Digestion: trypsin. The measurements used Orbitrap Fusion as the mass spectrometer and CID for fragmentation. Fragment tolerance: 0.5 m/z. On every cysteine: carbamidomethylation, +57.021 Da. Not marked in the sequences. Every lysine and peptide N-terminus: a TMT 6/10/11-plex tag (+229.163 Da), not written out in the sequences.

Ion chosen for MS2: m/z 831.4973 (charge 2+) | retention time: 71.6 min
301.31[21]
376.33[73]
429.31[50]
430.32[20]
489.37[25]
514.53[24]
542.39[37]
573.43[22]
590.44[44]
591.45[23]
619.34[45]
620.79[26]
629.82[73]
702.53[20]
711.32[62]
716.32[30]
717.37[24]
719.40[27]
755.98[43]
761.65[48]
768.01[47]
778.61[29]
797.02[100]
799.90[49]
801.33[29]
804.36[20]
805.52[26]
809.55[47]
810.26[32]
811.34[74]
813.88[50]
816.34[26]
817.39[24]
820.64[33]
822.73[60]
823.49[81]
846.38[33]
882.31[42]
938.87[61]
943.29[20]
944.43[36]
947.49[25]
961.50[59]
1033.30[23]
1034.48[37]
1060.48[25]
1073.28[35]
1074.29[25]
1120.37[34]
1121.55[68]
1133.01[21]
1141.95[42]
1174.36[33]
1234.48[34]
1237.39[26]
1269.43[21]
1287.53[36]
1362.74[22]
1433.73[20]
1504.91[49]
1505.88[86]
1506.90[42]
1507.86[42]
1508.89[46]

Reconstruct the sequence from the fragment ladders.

The precursor sits at m/z 831.4973 with charge 2+, so the neutral mass is 1660.980 Da.

y series, read from the C-terminus, starting from water plus a proton (19.018):
y1 376.33: +357.31 = K(+229.16)
y2 489.37: +113.04 = L/I
y3 590.44: +101.07 = T
y4 719.40: +128.96 = E
The whole peptide (MH+) lies 942.59 above the last y ion, matching an open gap

b series, N-terminal end first, starting from the mass of a proton (1.007):
b1 301.31: +300.30 = A with the terminal +229.16
b2 429.31: +128.00 = Q
b3 542.39: +113.08 = L/I
b5 716.32: +173.93 = tentatively S + S

Given the precursor mass, the b ion at 716.32 and the y ion at 719.40 break bonds that are 227.27 apart: a gap, perhaps A + R, or L/I + N, or Q + V

These singly charged ions give only part of the sequence: AQL{173.93}{227.27}ETLK. Each L may be isoleucine.

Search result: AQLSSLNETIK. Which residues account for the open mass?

- SS: calculated 174.064, observed 173.93
- LN: calculated 227.127, observed 227.27
Peptide mass: 1660.977 Da (calculated).

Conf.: 0.99
Explained peaks: 376.33 (y1), 489.37 (y2), 590.44 (y3), 719.40 (y4), 301.31 (b1), 429.31 (b2), 542.39 (b3), 716.32 (b5), 573.43 (y3-NH3), 702.53 (y4-NH3), 514.53 (a3), 822.73 (prec-H2O²⁺), 430.32 (b2 iso1)